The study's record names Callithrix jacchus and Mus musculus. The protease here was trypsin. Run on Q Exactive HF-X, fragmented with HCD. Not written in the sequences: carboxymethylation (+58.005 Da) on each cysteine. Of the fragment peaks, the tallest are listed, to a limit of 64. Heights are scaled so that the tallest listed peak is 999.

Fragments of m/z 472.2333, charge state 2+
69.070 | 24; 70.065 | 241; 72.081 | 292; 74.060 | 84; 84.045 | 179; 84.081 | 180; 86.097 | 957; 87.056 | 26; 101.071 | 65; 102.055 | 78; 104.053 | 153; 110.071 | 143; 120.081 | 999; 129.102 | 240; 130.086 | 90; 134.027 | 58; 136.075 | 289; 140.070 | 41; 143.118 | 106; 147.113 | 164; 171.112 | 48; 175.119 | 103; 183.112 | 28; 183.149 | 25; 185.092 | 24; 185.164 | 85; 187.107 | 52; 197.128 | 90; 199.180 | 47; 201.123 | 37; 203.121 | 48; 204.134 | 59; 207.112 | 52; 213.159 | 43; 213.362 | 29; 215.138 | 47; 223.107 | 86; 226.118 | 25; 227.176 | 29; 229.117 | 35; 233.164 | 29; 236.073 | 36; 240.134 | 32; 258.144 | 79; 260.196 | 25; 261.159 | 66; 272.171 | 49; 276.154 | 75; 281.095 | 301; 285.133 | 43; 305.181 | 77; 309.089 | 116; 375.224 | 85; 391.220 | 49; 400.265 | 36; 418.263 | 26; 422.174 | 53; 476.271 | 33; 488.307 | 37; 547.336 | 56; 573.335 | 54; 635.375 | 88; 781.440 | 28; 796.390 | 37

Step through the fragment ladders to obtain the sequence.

Precursor record: m/z 472.2333 | charge 2+ | neutral mass 942.452 Da.

Reading the y ions from the C-terminus, with water plus a proton (19.018) as the start:
y1 147.113: +128.095 = K
y2 276.154: +129.041 = E
y3 375.224: +99.070 = V
y4 488.307: +113.083 = L/I
y5 635.375: +147.068 = F
y6 796.390: +161.015 = C(+58.01)
Last y ion to whole peptide (MH+): 147.07 = F

The matching peptide is FCFLVEK; 942.452 Da is its calculated mass. These steps cannot tell L from I.

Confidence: very high
Fragment assignments: 120.081 Imm-F | 86.097 Imm-L/I | 281.095 a2 | 72.081 Imm-V | 129.102 y1-18 | 84.081 Imm-K-17 | 84.045 Imm-E-18 | 147.113 y1 | 309.089 b2 | 130.086 y1-17 | 635.375 y5 | 185.164 int. LV-28 | 375.224 y3 | 258.144 y2-18 | 102.055 Imm-E | 276.154 y2 | 261.159 int. FL | 422.174 int. CFL | 213.159 int. LV | 201.123 int. VE-28 | 796.390 y6 | 488.307 y4 | 229.117 int. VE | 233.164 int. FL-28